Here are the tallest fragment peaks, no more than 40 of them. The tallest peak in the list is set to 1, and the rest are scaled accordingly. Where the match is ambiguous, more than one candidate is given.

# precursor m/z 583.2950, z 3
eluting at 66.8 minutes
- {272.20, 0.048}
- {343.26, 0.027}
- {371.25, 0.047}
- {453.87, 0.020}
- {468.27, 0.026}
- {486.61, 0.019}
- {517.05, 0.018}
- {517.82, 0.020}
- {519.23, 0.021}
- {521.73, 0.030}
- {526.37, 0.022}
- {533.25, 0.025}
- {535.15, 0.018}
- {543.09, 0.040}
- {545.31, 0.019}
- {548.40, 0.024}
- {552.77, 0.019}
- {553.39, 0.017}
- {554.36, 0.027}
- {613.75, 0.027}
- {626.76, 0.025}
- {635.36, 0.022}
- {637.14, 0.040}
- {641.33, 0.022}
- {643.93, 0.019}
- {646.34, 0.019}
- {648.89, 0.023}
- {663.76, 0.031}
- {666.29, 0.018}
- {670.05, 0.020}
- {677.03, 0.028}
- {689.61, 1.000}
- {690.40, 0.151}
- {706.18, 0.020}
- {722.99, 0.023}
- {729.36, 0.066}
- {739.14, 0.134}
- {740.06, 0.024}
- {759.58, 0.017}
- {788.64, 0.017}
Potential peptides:
- GDVVPSEIPAKDAYMR (probable)
Modifications: none; Calculated monoisotopic mass: 1746.8611 Da; Bonds covered: 3 of 15; Protein match: Aldehyde dehydrogenase family protein (FQA18_03455, A0A558GDX4); Location: 123-138; Neutral mass: 1746.863 Da
Ion assignments:
- y12++, 689.61
- y13++, 739.14
- b3, 272.20
- b4, 371.25
- b5, 468.27

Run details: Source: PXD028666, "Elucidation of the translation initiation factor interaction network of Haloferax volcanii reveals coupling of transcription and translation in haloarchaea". The material is from Haloferax volcanii. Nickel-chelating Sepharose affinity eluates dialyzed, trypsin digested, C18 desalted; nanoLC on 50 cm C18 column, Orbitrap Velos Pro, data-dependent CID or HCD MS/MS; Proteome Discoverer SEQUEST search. Digestion protease: trypsin. Measured on LTQ Orbitrap Velos (CID). Fragment tolerance: 0.5 m/z.